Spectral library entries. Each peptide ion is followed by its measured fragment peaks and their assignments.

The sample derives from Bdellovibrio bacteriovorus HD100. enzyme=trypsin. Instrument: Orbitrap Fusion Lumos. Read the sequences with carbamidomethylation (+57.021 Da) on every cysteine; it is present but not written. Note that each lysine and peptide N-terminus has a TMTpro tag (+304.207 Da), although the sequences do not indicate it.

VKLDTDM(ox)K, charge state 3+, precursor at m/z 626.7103
1567.886,0.032
1565.868,0.038
1559.853,0.030
1555.840,0.041
1505.884,0.067
1503.878,0.098
1501.878,0.079
1499.873,0.082
1497.864,0.081
1495.844,0.092
1491.846,0.136
1474.828,0.027 y7
1280.768,0.046 b6
1126.655,0.029
1125.652,0.027
1122.647,0.029
1120.636,0.028
1119.636,0.024
1098.683,0.033
1096.678,0.080
1095.671,0.042
1092.672,0.105
1091.662,0.046
1064.699,0.048 b4
978.541,0.042 y6-CH4SO
909.579,0.037
908.578,0.034
905.555,0.038
903.565,0.041
862.002,0.130
858.995,0.130
826.996,0.350
792.978,0.048
791.473,0.036
787.456,0.030
755.458,0.060
750.430,0.107 y4-CH4SO
737.921,0.028 y7++
712.913,0.076
705.924,0.061 y7-CH4SO++
640.888,0.193 b6++
621.702,0.042
605.377,1.000 p-CH4SO+++
605.044,0.095
598.354,0.086 y2
577.343,0.032
534.356,0.146 y2-CH4SO
532.851,0.271 b4++
532.350,0.023
475.338,0.036 b3++
461.339,0.034
451.320,0.145 y1
418.796,0.053 b2++
404.282,0.118 b1
388.288,0.047
376.288,0.098 a1
348.256,0.036
323.224,0.030
305.214,0.106 intact tag
276.216,0.025
233.179,0.050
232.177,0.026
230.170,0.113
226.817,0.093
How sure: 0.99

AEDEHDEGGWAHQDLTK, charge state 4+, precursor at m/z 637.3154
1501.661,0.068 b11
1430.618,0.035 b10
1345.526,0.047
1116.632,0.054 y7
1045.597,0.063 y6
1001.447,0.062 b6
996.379,0.060
941.404,0.041 b14++
908.536,0.249 y5
891.507,0.100 y5-NH3
886.423,0.049 b5
881.352,0.077
864.332,0.048
830.914,0.222 y12++
822.401,0.055 y12-NH3++
819.858,0.066 b12++
805.857,0.061
780.477,0.548 y4
751.328,0.698 b11++
749.363,0.814 b4
721.371,0.145 a4
715.810,0.301 b10++
708.878,0.148 y10++
701.812,0.542
677.339,0.169
665.451,0.422 y3
627.936,0.433 b14+++
622.771,0.639 b9++
620.320,0.871 b3
605.363,0.178
594.258,0.227 b8++
589.593,0.092 b13+++
565.749,0.242 b7++
552.583,0.124
552.367,0.774 y2
523.300,0.209 y6++
505.782,0.105
505.292,0.094 b2
501.228,0.619 b6++
492.223,0.048 b6-H2O++
465.236,0.066
452.190,0.038 internal AHQD
451.320,0.501 y1
445.768,0.081 y5-H2O++
443.715,0.310 b5++
429.717,0.110
423.220,0.043
388.288,0.060
387.699,0.075
382.135,0.049 internal DEH
381.151,0.086 internal HQD
376.252,0.111 b1
364.125,0.064 internal DEH-H2O
305.214,0.103 intact tag
267.108,0.088 internal EH
266.124,0.093 internal HQ
253.093,0.066 internal HD
249.097,0.083 internal EH-H2O
244.093,0.093 internal QD
230.170,0.094
226.822,0.442
221.103,0.041
209.103,0.066 internal AH
110.071,1.000 Imm-H
How sure: 0.99

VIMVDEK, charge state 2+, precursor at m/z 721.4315
1292.416,0.059
1284.744,0.251
1282.727,0.185
1280.726,0.110
1269.728,0.062
1038.583,0.163 y6
991.543,0.077 b6
925.497,0.186 y5
862.499,0.273 b5
794.459,0.084 y4
747.471,0.112 b4
745.256,0.103
744.424,0.077
695.390,0.148 y3
689.387,0.065
667.321,0.057
648.407,0.303 b3
632.428,0.106
622.337,0.073
580.360,0.252 y2
524.589,0.056
519.347,0.236
517.366,0.226 b2
477.519,0.069
476.972,0.055
451.319,0.427 y1
420.239,0.093
418.299,0.433
404.283,0.443 b1
395.705,0.058
390.305,0.127
388.288,0.094
376.288,0.166 a1
323.225,0.054
305.214,0.306 intact tag
255.041,0.048
233.180,0.077
230.170,0.168
226.822,1.000
211.550,0.048
How sure: 0.99

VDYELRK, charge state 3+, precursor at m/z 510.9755
1222.670,0.376
1220.674,0.629
1218.672,0.391
1216.668,0.292
1214.658,0.352
1212.635,0.348
1208.642,0.491
1199.633,0.139
1197.634,0.080
1194.618,0.081
1192.608,0.059
1191.619,0.158
1143.620,0.048
1137.603,0.066
1128.613,0.043
1127.637,0.086 y6
944.490,0.092
943.487,0.052
941.490,0.089
939.474,0.092
937.472,0.108
924.496,0.078 b5
923.471,0.049
857.490,0.168
856.491,0.126
854.481,0.138
853.471,0.118
851.475,0.116
811.415,0.438 b4
794.476,0.045
783.422,0.131 a4
703.478,0.155 y3-NH3
703.404,0.055
701.395,0.046
688.400,1.000
687.898,0.864
686.895,0.819
685.392,0.835
682.372,0.274 b3
679.887,0.147
590.394,0.220 y2-NH3
580.307,0.195
549.808,0.820
540.803,0.110 b6++
519.310,0.879 b2
506.809,0.791 y5++
479.944,0.036
452.902,0.041
451.319,0.449 y1
412.866,0.037
404.283,0.149 b1
388.288,0.160
376.289,0.049 a1
360.756,0.792 y3++
355.601,0.045
305.214,0.293 intact tag
295.700,0.073 y2-NH3++
293.113,0.049
288.202,0.178
233.179,0.054
230.170,0.134
226.822,0.699
226.808,0.054
How sure: 0.99

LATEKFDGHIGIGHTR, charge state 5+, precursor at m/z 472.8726
2052.849,0.012
1209.602,0.017 y11
1087.631,0.011
1062.542,0.032 y10
982.531,0.020
981.540,0.013
947.516,0.074 y9
925.498,0.020
890.496,0.028 y8
881.469,0.016
863.455,0.020
854.493,0.015
824.447,0.027 internal EKFD
808.920,0.016
806.434,0.021
790.375,0.035
784.360,0.042
753.434,0.438 y7
752.427,0.051 internal KFDG
741.393,0.031
735.928,0.060 b8++
719.426,0.041 b4
707.417,0.033 b7++
640.351,1.000 y6
631.377,0.096
630.374,0.070
628.366,0.085
605.308,0.119 y11++
590.382,0.192 b3
583.330,0.102 y5
576.367,0.183 b5++
572.372,0.217 b3-H2O
547.976,0.063 y12+++
546.356,0.108
532.276,0.059
500.761,0.059
489.335,0.542 b2
470.246,0.271 y4
445.749,0.143 y8++
431.248,0.157
418.298,0.718 b1
390.303,0.148 a1
388.288,0.331
365.193,0.038 internal GHIG
337.215,0.072
320.681,0.053 y6++
316.510,0.056 y9+++
310.113,0.130 internal DGH
308.171,0.046 internal GHI
305.214,0.540 intact tag
286.690,0.091
276.695,0.043
276.166,0.102 y2
263.102,0.031 internal FD
251.150,0.034 internal HI
230.170,0.034
226.817,0.114
223.155,0.041 internal HI-CO
207.116,0.037 y3++
203.102,0.033
195.087,0.157 internal GH
175.118,0.132 y1
120.080,0.173 Imm-F
110.071,0.281 Imm-H
How sure: 0.99